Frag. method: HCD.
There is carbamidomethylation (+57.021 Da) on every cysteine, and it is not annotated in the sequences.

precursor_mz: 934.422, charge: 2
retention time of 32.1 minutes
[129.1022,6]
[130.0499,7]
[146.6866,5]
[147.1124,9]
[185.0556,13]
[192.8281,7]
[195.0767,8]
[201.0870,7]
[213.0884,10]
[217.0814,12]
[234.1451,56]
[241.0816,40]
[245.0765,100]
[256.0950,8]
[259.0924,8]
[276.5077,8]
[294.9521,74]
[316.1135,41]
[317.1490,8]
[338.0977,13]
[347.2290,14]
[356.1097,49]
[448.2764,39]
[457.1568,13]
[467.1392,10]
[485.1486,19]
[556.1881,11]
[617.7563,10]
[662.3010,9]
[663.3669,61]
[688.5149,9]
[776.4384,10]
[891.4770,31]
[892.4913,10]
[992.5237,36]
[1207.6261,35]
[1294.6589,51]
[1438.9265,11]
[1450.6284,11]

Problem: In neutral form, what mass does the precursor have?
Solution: Taking the proton mass 1.00728 off the m/z and then multiplying by 2 gives 1866.829 Da.

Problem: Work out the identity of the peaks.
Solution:
y(1) +K	147.1124
y(2) +S	234.1451
y(3) +I	347.2290
y(4) +T	448.2764
y(6) +SQ	663.3669
y(8) +DL	891.4770
y(9) +T	992.5237
y(11) +SQ	1207.6261
y(12) +S	1294.6589
b(2) +EE	259.0924
y(1)-H2O	129.1022
b(2)-H2O	241.0816
b(3)-H2O	356.1097
b(4)-H2O	485.1486
b(5)-H2O	556.1881
internal-EA	201.0870
internal-TD	217.0814
internal-ED	245.0765
internal-DEA	316.1135

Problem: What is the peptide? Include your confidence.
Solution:
1. EEDEASSQTDLSQTISK [secure]

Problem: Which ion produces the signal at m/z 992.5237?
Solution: m/z 992.5237 is assigned as y(9), that is, the last 9 residues (TDLSQTISK), charge 1+.

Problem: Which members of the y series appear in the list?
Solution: y1, y2, y3, y4, y6, y8, y9, y11 and y12.